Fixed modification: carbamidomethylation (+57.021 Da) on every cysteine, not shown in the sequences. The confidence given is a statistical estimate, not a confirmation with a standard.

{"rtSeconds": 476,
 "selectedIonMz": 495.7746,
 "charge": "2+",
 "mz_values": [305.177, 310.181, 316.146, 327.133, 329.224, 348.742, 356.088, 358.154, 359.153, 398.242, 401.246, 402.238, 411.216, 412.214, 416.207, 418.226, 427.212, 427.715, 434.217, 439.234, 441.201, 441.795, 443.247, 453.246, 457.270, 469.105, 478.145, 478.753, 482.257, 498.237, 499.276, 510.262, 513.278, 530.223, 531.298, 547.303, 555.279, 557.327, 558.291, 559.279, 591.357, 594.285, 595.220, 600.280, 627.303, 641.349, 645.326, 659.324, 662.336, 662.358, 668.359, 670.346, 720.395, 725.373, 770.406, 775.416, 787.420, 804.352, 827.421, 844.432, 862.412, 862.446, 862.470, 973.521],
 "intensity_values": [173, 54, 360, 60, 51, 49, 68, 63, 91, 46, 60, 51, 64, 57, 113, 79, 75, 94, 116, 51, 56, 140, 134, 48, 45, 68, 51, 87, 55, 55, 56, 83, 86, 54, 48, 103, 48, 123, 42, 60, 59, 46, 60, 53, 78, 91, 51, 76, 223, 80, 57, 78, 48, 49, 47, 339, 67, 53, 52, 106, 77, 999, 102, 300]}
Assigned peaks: 305.177: y3; 434.217: y4; 547.303: y5; 662.336: y6; 775.416: y7; 862.446: y8; 329.224: b3; 557.327: b5; 787.420: b7; 844.432: b8; 416.207: y4-18; 427.212: b4-17; 668.359: b6-18; 770.406: b7-17; 827.421: b8-17; 316.146: SLD internal
First choice: KSLDLETGK
Confidence in the match: confident, 99%
Elemental formula: C42H75N11O16 | Explained intensity: 47% | Source protein: Complement C3-like (LOC116064053, A0A8D0AA77) | Residues: 1580-1588 | Order not fixed by the main ion series: none

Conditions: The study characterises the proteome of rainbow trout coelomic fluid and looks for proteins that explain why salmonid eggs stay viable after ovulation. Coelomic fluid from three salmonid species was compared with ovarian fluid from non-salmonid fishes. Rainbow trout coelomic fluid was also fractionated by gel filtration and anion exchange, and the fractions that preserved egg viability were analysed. Cleavage enzyme: trypsin. The peptides were measured on timsTOF Pro.